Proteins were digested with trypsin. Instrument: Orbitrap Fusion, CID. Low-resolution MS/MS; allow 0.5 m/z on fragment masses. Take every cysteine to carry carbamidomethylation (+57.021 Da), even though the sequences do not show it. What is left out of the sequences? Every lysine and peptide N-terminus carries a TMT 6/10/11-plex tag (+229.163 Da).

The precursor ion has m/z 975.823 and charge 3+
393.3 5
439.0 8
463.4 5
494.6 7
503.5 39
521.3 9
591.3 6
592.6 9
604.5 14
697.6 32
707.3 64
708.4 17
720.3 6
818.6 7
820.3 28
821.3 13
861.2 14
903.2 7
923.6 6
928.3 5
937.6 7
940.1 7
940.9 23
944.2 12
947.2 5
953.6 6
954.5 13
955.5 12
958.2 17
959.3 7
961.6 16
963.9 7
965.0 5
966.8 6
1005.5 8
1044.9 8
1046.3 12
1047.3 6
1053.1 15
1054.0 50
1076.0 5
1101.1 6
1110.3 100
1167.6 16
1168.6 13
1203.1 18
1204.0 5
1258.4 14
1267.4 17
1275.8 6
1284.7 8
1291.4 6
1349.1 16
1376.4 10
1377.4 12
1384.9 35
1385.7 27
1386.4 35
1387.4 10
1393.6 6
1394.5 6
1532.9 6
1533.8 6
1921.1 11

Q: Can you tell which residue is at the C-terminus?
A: K = lysine.

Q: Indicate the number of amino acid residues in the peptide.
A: Peptide length = 21 residues.

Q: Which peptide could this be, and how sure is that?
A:
* YQADIPEMLLEGESDEREQSK [very high]

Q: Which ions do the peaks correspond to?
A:
b1	393.3
y5^2	439.0
y2	463.4
y6^2	503.5
b2	521.3
y3	591.3
y8^2	604.5
y10^2	697.6
b4	707.3
b4 isotope	708.4
y4	720.3
y12^2	818.6
b5	820.3
b5 isotope	821.3
y14^2	940.9
y6	1005.5
y17-H2O^2	1101.1
y17^2	1110.3
y18^2	1167.6
y19^2	1203.1
y20-H2O^2 or y20-NH3^2	1258.4
y20^2	1267.4
b20^2	1275.8
y10	1393.6
y10 isotope	1394.5
b11	1532.9
b11 isotope	1533.8
b15	1921.1

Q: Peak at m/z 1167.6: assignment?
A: What appears at m/z 1167.6 is y18^2, namely the last 18 residues (DIPEMLLEGESDEREQSK), charge 2+.

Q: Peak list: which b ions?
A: b1, b2, b4, b5, b11, b15 and b20.

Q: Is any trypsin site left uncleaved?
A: No cut occurred after R17, so the count is 1.